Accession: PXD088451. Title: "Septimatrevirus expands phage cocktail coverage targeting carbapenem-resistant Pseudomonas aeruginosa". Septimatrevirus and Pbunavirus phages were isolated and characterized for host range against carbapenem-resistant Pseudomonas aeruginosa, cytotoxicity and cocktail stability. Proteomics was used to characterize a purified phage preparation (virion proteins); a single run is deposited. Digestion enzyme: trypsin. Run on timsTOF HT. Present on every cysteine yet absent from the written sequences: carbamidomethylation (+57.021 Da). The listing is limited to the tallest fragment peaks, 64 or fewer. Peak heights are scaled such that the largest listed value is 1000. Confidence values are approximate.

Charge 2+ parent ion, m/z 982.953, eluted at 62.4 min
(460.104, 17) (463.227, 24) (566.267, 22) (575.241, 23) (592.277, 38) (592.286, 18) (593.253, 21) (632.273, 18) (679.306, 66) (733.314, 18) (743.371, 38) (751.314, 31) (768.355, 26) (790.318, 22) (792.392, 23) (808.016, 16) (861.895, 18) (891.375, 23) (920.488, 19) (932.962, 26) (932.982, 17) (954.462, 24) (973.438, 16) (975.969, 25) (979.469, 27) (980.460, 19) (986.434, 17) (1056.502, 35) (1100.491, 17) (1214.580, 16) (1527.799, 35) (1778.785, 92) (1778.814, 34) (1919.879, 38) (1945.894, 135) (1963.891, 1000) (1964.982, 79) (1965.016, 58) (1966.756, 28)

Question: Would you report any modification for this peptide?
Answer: No reportable modification.

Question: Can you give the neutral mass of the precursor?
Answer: Using (m/z − 1.00728) × 2, the mass is 1963.891 Da.

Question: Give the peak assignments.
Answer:
y4: 463.227
b6-H2O: 575.241
y5: 592.277
b6: 593.253
b7-H2O: 632.273
y6: 679.306
b8-H2O: 733.314
b8: 751.314
y14^2: 768.355
y7: 792.392
b10-H2O: 891.375
y9: 1056.502
y11: 1214.580
y17: 1778.785

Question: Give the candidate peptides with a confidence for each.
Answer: SVGGEYGTSATYLSEMANK
Certainty: 99%
Other contenders: none in contention